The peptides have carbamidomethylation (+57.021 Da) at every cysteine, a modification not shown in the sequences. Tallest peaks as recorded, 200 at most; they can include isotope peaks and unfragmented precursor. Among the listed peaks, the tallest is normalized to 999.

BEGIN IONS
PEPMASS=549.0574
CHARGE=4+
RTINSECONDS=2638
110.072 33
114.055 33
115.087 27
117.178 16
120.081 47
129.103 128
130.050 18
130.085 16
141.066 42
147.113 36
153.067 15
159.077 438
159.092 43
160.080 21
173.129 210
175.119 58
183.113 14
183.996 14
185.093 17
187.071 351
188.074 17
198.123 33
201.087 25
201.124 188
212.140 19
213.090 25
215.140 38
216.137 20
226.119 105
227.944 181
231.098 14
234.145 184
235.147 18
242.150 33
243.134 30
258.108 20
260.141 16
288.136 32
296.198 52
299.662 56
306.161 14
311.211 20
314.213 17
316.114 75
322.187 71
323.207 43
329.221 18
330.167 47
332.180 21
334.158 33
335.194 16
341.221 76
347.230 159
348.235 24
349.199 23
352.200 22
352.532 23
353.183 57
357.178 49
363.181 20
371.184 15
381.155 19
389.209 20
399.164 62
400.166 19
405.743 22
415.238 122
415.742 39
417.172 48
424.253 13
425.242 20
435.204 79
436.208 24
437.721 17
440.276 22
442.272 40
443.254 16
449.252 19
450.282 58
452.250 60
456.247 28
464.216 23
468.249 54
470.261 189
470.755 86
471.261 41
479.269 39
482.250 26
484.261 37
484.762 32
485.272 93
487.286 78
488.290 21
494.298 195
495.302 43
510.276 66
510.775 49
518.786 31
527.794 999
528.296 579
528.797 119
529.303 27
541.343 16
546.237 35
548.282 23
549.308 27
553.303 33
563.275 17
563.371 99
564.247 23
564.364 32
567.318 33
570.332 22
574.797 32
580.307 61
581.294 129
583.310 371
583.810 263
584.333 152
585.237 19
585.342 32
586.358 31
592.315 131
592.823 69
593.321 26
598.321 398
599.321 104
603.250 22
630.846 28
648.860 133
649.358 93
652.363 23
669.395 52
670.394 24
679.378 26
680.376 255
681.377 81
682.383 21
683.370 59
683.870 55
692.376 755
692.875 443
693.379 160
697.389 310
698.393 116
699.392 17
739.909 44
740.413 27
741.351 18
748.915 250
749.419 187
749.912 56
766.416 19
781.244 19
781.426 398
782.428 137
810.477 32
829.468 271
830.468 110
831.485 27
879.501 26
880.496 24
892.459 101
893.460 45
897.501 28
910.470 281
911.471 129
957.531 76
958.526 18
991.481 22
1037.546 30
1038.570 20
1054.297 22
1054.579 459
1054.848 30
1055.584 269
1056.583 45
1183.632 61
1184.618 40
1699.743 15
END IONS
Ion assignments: imm H 110.07; b(1) 114.06; imm F 120.08; internal-LS-CO 173.13; y(1) 175.12; internal-LS-H2O 183.11; internal-PQ-CO 198.12; internal-LS 201.12; internal-LE-CO 215.14; internal-PQ 226.12; b(2) 242.15; internal-LE 243.13; internal-EQ 258.11; b(5)++ 299.66; y(2) 322.19; b(3)-H2O 323.21; internal-SLE 330.17; b(3) 341.22; b(6)++ 349.20; y(8)+++ 352.20; y(8)+++ isotope 352.53; internal-VEQ 357.18; internal-PQH 363.18; b(7)++ 405.74; y(6)++ 415.24; y(6)++ isotope 415.74; internal-LSLE 443.25; b(8)++ 449.25; y(3) 450.28; b(4)-H2O 452.25; internal-VEQV 456.25; internal-LEPQ 468.25; b(4) 470.26; y(7)-NH3++ 470.76; y(7)-NH3++ isotope 471.26; y(7)++ 479.27; internal-KVEQ 485.27; y(8)-H2O++ 518.79; y(8)++ 527.79; y(8)++ isotope 528.30; y(8)++ 2nd isotope 528.80; y(8)++ 3rd isotope 529.30; y(4) 563.37; b(5)-H2O 580.31; b(5)-NH3 581.29; y(9)-H2O++ 583.31; y(9)-H2O++ isotope 583.81; y(9)++ 592.32; b(5) 598.32; b(5) isotope 599.32; y(10)++ 648.86; y(10)++ isotope 649.36; a(6) 669.40; a(6) isotope 670.39; b(6)-H2O 679.38; y(11)-H2O++ 683.37; y(11)-H2O++ isotope 683.87; y(11)++ 692.38; y(11)++ isotope 692.88; y(11)++ 2nd isotope 693.38; b(6) 697.39; b(6) isotope 698.39; b(6) 2nd isotope 699.39; y(12)-H2O++ 739.91; y(12)-H2O++ isotope 740.41; y(12)++ 748.92; y(12)++ isotope 749.42; b(7) 810.48; y(6) 829.47; y(6) isotope 830.47; b(8)-H2O 879.50; b(8) 897.50; y(7) 957.53; y(7) isotope 958.53; y(8)-NH3 1037.55; y(8) 1054.58; y(8) isotope 1055.58; y(8) 2nd isotope 1056.58; y(9) 1183.63
Proposed peptide: (ac)-AKVEQVLSLEPQHELKFR (confidence 99%)
Theoretical neutral mass: 2192.1954 Da
Backbone bonds with an ion: 16 of 17
Precursor neutral mass: 2192.200 Da
Residues whose order the peaks leave open: H13-E14

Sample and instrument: Species listed for the study: Mus musculus and Heterocephalus glaber. Sample conditions: extract: in-gel tryptic digest. Protein cleavage by trypsin. How were the spectra acquired? On Orbitrap Exploris 480, using HCD.